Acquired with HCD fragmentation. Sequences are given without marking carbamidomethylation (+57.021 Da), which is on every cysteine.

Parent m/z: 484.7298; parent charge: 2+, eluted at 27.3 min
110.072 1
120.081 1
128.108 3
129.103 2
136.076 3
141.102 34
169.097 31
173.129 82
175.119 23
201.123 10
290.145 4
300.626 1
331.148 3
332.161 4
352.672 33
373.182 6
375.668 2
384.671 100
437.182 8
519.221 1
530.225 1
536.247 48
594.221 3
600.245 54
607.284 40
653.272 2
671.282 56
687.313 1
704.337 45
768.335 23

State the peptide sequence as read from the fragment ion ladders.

Precursor record: m/z 484.7298 | charge 2+ | neutral mass 967.445 Da.

Reading from the C-terminal end, the y series starts at water plus a proton (19.018):
y1 175.119: +156.101 = R
y2 290.145: +115.026 = D
y3 437.182: +147.037 = M(+15.99)
y4 600.245: +163.063 = Y
y5 671.282: +71.037 = A
y6 768.335: +97.053 = P
Delta (MH+ - last y): 200.12 = a gap consistent with L/I + S, or T + V

These steps get as far as <gap 200.12>PAYM[Oxidation]DR, leaving the gaps open.

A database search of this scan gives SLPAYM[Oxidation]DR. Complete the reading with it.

200.12: SL, 200.116 by calculation
Whole peptide: calculated 967.443 Da, measured 967.445.

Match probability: 99%
What each peak is: 175.119 -> y(1) +R, 290.145 -> y(2) +D, 437.182 -> y(3) +M[Oxidation], 600.245 -> y(4) +Y, 300.626 -> y(4)²⁺, 671.282 -> y(5) +A, 768.335 -> y(6) +P, 384.671 -> y(6)²⁺, 201.123 -> b(2) +SL, 373.182 -> y(3)-CH4SO, 536.247 -> y(4)-CH4SO, 607.284 -> y(5)-CH4SO, 653.272 -> y(5)-H2O, 704.337 -> y(6)-CH4SO, 352.672 -> y(6)-CH4SO²⁺, 375.668 -> y(6)-H2O²⁺, 173.129 -> a(2), 141.102 -> internal PA-CO, 169.097 -> internal PA, 332.161 -> internal PAY, 594.221 -> internal PAYM[Oxidation]D, 136.076 -> Imm-Y